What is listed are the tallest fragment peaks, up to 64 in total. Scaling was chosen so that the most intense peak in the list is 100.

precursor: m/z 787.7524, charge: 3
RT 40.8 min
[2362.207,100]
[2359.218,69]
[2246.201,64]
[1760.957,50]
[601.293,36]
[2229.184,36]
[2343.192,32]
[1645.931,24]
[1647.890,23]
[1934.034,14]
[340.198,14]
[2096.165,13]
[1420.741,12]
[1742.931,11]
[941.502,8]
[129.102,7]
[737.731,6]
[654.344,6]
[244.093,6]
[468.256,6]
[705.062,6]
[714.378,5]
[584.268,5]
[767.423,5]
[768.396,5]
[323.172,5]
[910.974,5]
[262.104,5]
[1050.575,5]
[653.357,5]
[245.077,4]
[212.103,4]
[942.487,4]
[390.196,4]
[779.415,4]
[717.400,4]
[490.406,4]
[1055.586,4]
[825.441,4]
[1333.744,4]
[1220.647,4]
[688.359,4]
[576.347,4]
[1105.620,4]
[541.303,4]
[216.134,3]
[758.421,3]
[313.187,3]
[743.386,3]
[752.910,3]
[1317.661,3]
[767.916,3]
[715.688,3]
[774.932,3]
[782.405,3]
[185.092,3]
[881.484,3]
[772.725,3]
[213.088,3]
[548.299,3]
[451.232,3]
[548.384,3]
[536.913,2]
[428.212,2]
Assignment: DPSKLDSGKELHINLIPNKQD
ID confidence: firm
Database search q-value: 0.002
Peak identities:
[2362.207,100] ?
[2359.218,69] ?
[2246.201,64] y20
[1760.957,50] b16
[601.293,36] y5
[2229.184,36] y20-17
[2343.192,32] ?
[1645.931,24] ?
[1647.890,23] b15
[1934.034,14] y17
[340.198,14] int. PNK
[2096.165,13] ?
[1420.741,12] b13
[1742.931,11] b16-18
[941.502,8] y8
[129.102,7] ?
[737.731,6] ?
[654.344,6] b12^2
[244.093,6] y2-18
[468.256,6] int. PNKQ
[705.062,6] ?
[714.378,5] y6
[584.268,5] y5-17
[767.423,5] ?
[768.396,5] ?
[323.172,5] ?
[910.974,5] y16^2
[262.104,5] y2
[1050.575,5] b19^2
[653.357,5] ?
[245.077,4] y2-17
[212.103,4] int. PN
[942.487,4] ?
[390.196,4] y3
[779.415,4] ?
[717.400,4] y12^2
[490.406,4] ?
[1055.586,4] ?
[825.441,4] ?
[1333.744,4] ?
[1220.647,4] ?
[688.359,4] ?
[576.347,4] ?
[1105.620,4] b20-18^2
[541.303,4] b5
[216.134,3] int. SK
[758.421,3] ?
[313.187,3] int. PSK
[743.386,3] ?
[752.910,3] ?
[1317.661,3] ?
[767.916,3] ?
[715.688,3] ?
[774.932,3] ?
[782.405,3] ?
[185.092,3] a2
[881.484,3] ?
[772.725,3] ?
[213.088,3] b2
[548.299,3] ?
[451.232,3] ?
[548.384,3] ?
[536.913,2] ?
[428.212,2] b4

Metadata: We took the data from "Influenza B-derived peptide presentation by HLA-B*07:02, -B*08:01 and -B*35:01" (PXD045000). This sample is of Homo sapiens origin. The sample: strain: C1R.B*07:02; material: B-lymphoblastoid cells; genotype: transfected with HLA-B*07:02; treatment: uninfected; extract: HLA class I peptides immunopurified with W6/32 antibody; fraction: pool 8. Enzyme: none (no digestion step). The data come from Q Exactive.